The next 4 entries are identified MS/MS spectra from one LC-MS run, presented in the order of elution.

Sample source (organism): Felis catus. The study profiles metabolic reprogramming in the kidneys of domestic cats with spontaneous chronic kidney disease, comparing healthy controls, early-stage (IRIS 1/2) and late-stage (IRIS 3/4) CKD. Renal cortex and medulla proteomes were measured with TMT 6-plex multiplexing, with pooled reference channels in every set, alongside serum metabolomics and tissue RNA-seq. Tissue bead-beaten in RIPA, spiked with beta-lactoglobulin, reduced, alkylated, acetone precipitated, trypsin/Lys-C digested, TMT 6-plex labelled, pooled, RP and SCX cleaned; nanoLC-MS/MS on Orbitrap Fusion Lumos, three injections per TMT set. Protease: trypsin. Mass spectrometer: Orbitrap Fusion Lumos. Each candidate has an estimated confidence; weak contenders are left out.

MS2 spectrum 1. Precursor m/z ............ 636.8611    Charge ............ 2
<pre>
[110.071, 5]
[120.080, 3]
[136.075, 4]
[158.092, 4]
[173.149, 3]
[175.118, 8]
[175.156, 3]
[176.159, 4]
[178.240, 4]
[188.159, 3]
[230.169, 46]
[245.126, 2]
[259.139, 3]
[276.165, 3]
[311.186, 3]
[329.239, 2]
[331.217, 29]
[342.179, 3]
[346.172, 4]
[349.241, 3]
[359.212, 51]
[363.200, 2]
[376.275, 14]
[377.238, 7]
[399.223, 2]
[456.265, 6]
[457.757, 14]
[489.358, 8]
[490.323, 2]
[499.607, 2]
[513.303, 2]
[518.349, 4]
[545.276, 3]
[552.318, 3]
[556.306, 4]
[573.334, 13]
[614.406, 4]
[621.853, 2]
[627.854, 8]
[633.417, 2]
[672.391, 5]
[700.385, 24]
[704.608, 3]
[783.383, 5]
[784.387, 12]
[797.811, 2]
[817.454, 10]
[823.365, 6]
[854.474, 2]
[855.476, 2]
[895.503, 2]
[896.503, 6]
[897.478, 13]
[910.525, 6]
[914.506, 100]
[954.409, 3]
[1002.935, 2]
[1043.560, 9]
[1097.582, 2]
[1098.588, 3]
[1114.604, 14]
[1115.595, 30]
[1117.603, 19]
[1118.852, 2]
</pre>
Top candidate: [TMT6plex]-EPPFPLSTR
Match confidence: confident, 99%
Modified residues: a TMT 6/10/11-plex tag on the N-terminus | Bonds covered: 6 of 8 | Species: Felis catus | Observed mass: 1271.708 Da
Peak annotations: y1 at 175.118 | y2 at 276.165 | y3 at 363.200 | y5 at 573.334 | y7 at 817.454 | y8 at 914.506 | y8++ at 457.757 | b1 at 359.212 | b2 at 456.265 | b4 at 700.385 | b6 at 910.525 | y1-NH3 at 158.092 | y2-NH3 at 259.139 | y3-NH3 at 346.172 | y5-NH3 at 556.306 | y8-H2O at 896.503 | y8-NH3 at 897.478 | a1 at 331.217 | a4 at 672.391 | p-H2O++ at 627.854 | internal PF at 245.126 | internal PPF at 342.179 | internal PLST at 399.223 | internal PPFPL at 552.318 | imm F at 120.080 | whole tag at 230.169

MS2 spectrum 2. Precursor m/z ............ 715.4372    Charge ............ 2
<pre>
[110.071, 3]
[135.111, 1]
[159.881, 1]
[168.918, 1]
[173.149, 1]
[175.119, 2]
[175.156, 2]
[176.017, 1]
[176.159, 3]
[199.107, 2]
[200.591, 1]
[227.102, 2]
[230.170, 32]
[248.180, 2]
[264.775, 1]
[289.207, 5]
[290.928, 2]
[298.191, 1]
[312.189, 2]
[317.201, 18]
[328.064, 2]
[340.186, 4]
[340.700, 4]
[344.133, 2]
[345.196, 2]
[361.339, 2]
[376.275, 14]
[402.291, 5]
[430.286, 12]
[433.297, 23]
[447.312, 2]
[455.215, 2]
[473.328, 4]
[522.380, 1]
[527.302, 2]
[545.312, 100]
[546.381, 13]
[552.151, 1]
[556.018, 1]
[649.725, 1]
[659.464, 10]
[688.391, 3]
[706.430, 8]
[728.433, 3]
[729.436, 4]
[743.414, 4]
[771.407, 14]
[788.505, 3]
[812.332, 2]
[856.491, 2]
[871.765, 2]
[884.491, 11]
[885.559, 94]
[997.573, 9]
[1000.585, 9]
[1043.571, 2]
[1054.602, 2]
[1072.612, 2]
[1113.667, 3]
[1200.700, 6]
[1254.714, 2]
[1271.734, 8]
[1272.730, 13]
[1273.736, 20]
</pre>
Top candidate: [TMT6plex]-SIDPELLGK[TMT6plex]
Match confidence: confident, 99%
Modified residues: a TMT 6/10/11-plex tag on the N-terminus and a TMT 6/10/11-plex tag on K9 | Bonds covered: 8 of 8 | Species: Felis catus | Observed mass: 1428.860 Da
Peak annotations: y1 at 376.275 | y2 at 433.297 | y3 at 546.381 | y4 at 659.464 | y5 at 788.505 | y6 at 885.559 | y7 at 1000.585 | y8 at 1113.667 | b1 at 317.201 | b2 at 430.286 | b3 at 545.312 | b5 at 771.407 | b6 at 884.491 | b7 at 997.573 | b8 at 1054.602 | b3-H2O at 527.302 | a1 at 289.207 | a2 at 402.291 | a5 at 743.414 | a6 at 856.491 | p-H2O++ at 706.430 | internal PE-CO at 199.107 | internal PE at 227.102 | internal PEL at 340.186 | internal IDPE at 455.215 | whole tag at 230.170

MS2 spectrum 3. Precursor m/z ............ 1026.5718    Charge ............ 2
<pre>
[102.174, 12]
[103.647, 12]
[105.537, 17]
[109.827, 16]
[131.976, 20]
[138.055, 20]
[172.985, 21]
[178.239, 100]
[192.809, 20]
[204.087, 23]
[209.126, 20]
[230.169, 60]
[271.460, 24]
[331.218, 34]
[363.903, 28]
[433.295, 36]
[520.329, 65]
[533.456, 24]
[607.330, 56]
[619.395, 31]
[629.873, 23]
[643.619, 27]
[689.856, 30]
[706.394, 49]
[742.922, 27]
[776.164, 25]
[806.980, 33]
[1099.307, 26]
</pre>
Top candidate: [TMT6plex]-TFEVSENGNLIVSGK[TMT6plex]
Match confidence: fairly confident, 90%
Modified residues: a TMT 6/10/11-plex tag on the N-terminus and a TMT 6/10/11-plex tag on K15 | Bonds covered: 6 of 14 | Species: Felis catus | Observed mass: 2051.129 Da
Peak annotations: y2 at 433.295 | y3 at 520.329 | y4 at 619.395 | b1 at 331.218 | b3 at 607.330 | b4 at 706.394 | whole tag at 230.169

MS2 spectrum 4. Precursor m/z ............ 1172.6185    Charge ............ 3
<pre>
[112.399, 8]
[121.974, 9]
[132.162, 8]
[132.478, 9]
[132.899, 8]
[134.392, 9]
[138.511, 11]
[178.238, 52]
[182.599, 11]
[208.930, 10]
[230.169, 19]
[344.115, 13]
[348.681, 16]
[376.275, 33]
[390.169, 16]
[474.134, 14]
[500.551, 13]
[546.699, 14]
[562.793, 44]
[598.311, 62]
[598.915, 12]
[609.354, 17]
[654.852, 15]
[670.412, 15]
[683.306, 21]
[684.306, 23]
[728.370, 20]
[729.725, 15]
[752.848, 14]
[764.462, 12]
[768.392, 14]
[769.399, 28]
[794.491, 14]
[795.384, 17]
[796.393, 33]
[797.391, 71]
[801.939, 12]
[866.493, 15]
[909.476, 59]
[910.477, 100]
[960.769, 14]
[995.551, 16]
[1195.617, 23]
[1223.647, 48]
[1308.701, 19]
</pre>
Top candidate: [TMT6plex]-HLEGLSEEAIM[Oxidation]ELNLPTGIPMVYELDK[TMT6plex]
Match confidence: fairly confident, 90%
Modified residues: a TMT 6/10/11-plex tag on the N-terminus, oxidation on M11 and a TMT 6/10/11-plex tag on K27 | Bonds covered: 8 of 26 | Species: Felis catus | Observed mass: 3514.834 Da
Peak annotations: y1 at 376.275 | y8 at 1223.647 | b3 at 609.354 | b6 at 866.493 | b8++ at 562.793 | b9 at 1195.617 | b9++ at 598.311 | b10 at 1308.701 | b10++ at 654.852 | b11++ at 728.370 | internal IM[Oxidation]E at 390.169 | whole tag at 230.169